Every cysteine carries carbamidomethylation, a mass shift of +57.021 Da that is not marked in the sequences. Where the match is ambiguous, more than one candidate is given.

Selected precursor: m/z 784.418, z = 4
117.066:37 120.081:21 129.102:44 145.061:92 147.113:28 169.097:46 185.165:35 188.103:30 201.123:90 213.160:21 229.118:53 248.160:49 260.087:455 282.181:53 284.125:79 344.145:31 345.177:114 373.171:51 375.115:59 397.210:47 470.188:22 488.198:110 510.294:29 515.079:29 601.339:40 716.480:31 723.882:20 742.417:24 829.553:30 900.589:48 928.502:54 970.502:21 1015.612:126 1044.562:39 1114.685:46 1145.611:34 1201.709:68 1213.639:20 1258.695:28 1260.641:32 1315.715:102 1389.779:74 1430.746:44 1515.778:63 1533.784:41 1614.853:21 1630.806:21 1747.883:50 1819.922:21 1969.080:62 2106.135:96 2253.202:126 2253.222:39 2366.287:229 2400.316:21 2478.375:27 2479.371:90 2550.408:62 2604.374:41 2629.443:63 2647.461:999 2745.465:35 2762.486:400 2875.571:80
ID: SGDIDPAIIFHLHDTLGMSVDAINKLLTK
Estimated probability: 0.99
Formula: C140H228N36O43S
Calculated mass: 3133.6482 Da
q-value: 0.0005
Protein: Acetate kinase (ackA, P0A6A5)
Location: 244-272
Protein's organism: Escherichia coli
Measured neutral mass: 3133.643 Da
Order not fixed by the main ion series: S1-G2, H13-L16, G17-M18, I23-L27
What each peak is: 147.113 = y1, 248.160 = y2, 829.553 = y7, 900.589 = y8, 1015.612 = y9, 1114.685 = y10, 1201.709 = y11, 1389.779 = y13, 928.502 = y17(2+), 1969.080 = y18, 2106.135 = y19, 2253.202 = y20, 2366.287 = y21, 2479.371 = y22, 2550.408 = y23, 2647.461 = y24, 2762.486 = y25, 2875.571 = y26, 145.061 = b2, 260.087 = b3, 373.171 = b4, 488.198 = b5, 129.102 = y1-18, 1044.562 = y19-18(2+), 2629.443 = y24-18, 2745.465 = y25-17, 470.188 = b5-18, 117.066 = a2, 345.177 = a4, 169.097 = int(PA), 201.123 = int(DI-28), 229.118 = int(DI), 282.181 = int(PAI), 284.125 = int(DPA), 344.145 = int(DID), 397.210 = int(IDPA), 120.081 = imm F

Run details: Sample species: Escherichia coli. Proteolysis was carried out with trypsin. MS instrument: Q Exactive Plus. Peaks come from MaxQuant's processed lists, in which most multiply charged fragments are given as 1+.